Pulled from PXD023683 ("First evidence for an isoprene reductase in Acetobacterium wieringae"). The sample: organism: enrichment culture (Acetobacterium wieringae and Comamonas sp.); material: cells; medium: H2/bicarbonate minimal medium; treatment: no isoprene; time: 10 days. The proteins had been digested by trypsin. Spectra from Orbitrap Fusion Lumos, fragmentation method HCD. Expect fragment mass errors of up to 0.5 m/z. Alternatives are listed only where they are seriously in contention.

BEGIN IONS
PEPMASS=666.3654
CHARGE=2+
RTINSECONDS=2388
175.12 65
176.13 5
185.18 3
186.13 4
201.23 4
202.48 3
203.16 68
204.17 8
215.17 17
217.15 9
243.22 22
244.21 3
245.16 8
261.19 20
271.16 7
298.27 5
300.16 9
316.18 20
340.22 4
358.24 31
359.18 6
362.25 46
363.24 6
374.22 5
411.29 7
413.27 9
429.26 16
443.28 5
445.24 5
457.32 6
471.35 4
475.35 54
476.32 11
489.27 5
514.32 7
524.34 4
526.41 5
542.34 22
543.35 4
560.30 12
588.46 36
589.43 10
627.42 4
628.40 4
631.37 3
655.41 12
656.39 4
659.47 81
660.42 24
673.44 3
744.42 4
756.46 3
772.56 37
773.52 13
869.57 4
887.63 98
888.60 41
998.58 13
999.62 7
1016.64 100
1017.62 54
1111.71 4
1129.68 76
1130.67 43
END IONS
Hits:
  AMLEDIAILTGGK - 0.99
Theoretical neutral mass: 1330.7166 Da; Intensity explained: 84%; Cleavages seen: 10 of 12; Observed mass: 1330.716 Da; Residues whose order the peaks leave open: A1-M2, G12-K13
Labelled peaks: 175.12 = a2, 185.18 = b2-H2O, 203.16 = b2, 204.17 = y2, 243.22 = y3-H2O, 261.19 = y3, 298.27 = b3-H2O, 316.18 = b3, 362.25 = y4, 363.24 = y4 13C, 445.24 = b4, 457.32 = y5-H2O, 475.35 = y5, 476.32 = y5 13C, 542.34 = b5-H2O, 543.35 = b5-H2O 13C, 560.30 = b5, 588.46 = y6, 589.43 = y6 13C, 655.41 = b6-H2O, 659.47 = y7, 660.42 = y7 13C, 673.44 = b6, 744.42 = b7, 772.56 = y8, 773.52 = y8 13C, 869.57 = y9-H2O, 887.63 = y9, 888.60 = y9 13C, 998.58 = y10-H2O, 1016.64 = y10, 1017.62 = y10 13C, 1111.71 = y11-H2O, 1129.68 = y11, 1130.67 = y11 13C